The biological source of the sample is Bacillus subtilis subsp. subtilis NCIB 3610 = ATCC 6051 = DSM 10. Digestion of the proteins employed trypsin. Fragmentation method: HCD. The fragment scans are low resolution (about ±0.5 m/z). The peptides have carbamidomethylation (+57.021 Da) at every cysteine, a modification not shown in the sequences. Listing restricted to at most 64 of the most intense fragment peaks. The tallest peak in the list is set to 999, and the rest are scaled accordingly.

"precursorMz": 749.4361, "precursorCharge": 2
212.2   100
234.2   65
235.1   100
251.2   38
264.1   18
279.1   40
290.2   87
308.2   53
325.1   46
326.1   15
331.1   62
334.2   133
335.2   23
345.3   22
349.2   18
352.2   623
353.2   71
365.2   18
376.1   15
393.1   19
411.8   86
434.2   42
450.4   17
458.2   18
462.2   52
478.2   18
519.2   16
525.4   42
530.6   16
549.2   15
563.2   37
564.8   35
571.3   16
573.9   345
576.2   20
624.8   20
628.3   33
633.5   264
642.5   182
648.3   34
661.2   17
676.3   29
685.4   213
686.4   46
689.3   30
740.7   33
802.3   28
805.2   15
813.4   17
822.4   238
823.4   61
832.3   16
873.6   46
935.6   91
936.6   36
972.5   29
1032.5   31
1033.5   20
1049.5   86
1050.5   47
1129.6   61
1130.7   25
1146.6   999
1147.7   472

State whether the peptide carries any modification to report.
No, none.

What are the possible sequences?
TLHPNIHGGLLAVR
Certainty: very strong, 99%

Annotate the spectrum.
ion	m/z
b3-H2O	334.2
y3	345.3
b3	352.2
b3 13C	353.2
y8++	411.8
y4	458.2
y10++	525.4
b5	563.2
y5	571.3
y11++	573.9
y6	628.3
y12++	642.5
a6	648.3
b6	676.3
y7	685.4
y7 13C	686.4
y8	822.4
y8 13C	823.4
y9	935.6
y9 13C	936.6
y10-NH3	1032.5
y10-NH3 13C	1033.5
y10	1049.5
y10 13C	1050.5
y11-NH3	1129.6
y11-NH3 13C	1130.7
y11	1146.6
y11 13C	1147.7

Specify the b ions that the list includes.
b3, b5 and b6.

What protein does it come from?
Bifunctional purine biosynthesis protein PurH (purH, P12048), residues 66 to 79.

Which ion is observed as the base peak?
The ion y11 accounts for m/z 1146.6: the last 11 residues (PNIHGGLLAVR), charge 1+.

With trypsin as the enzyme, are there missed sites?
There are none.